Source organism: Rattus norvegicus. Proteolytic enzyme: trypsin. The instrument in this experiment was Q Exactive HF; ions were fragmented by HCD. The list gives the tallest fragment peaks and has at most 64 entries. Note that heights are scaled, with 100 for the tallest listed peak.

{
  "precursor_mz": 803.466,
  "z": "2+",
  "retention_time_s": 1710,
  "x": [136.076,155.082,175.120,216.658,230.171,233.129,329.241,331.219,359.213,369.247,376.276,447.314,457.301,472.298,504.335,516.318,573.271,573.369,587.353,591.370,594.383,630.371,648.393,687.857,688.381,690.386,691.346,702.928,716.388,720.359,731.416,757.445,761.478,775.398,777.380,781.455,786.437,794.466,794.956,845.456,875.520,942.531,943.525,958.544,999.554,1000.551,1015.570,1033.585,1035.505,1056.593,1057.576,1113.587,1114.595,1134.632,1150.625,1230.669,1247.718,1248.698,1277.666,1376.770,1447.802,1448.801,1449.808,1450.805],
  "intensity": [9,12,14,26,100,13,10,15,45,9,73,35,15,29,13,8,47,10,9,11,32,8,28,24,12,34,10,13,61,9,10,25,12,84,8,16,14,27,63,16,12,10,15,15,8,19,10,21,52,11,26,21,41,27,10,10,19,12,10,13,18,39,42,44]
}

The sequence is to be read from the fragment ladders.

The precursor is at m/z 803.466, its charge is 2+, and its neutral mass is 1604.917 Da.

From a start of water plus a proton (19.018), the y ions read from the C-terminal end:
y1 376.276: +357.258 = K(+229.16)
y2 504.335: +128.059 = Q
y3 591.370: +87.035 = S
y4 648.393: +57.023 = G
y5 761.478: +113.085 = L/I
y6 875.520: +114.042 = N
y8 1033.585: +158.065 = a gap consistent with A + S, or G + T
y9 1134.632: +101.047 = T
y10 1247.718: +113.086 = L/I
From the final y ion to the full peptide (MH+): 358.21 = E with the terminal +229.16

b-ion series, N-terminus onward, starting at 1.007 (a proton):
b1 359.213: +358.206 = E with the terminal +229.16
b2 472.298: +113.085 = L/I
b4 630.371: +158.073 = a gap consistent with A + S, or G + T
b5 731.416: +101.045 = T
b6 845.456: +114.040 = N
b7 958.544: +113.088 = L/I
b8 1015.570: +57.026 = G
b10 1230.669: +215.099 = a gap consistent with N + T, or Q + S
Going from the last b ion to the whole peptide (MH+ minus water): 357.25 = K(+229.16)

From b 630.371, y 1033.585 and the neutral mass: 57.02 = G

The peptide that matches is (+229.16)-ELTGTNLGSQK(+229.16), with a calculated mass of 1604.914 Da. The steps do not tell L from I, so the letters chosen there are not shown by the ladders.

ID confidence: 99%
Identified fragments: whole tag 230.171 | a(1) 331.219 | b(1) 359.213 | y(1) 376.276 | b(2) 472.298 | y(2) 504.335 | y(3) 591.370 | b(4) 630.371 | y(4) 648.393 | b(5) 731.416 | y(5) 761.478 | precursor-H2O++ 794.466 | precursor-NH3++ 794.956 | b(6) 845.456 | y(6) 875.520 | b(7) 958.544 | b(8) 1015.570 | y(8) 1033.585 | y(9) 1134.632 | b(10) 1230.669 | y(10) 1247.718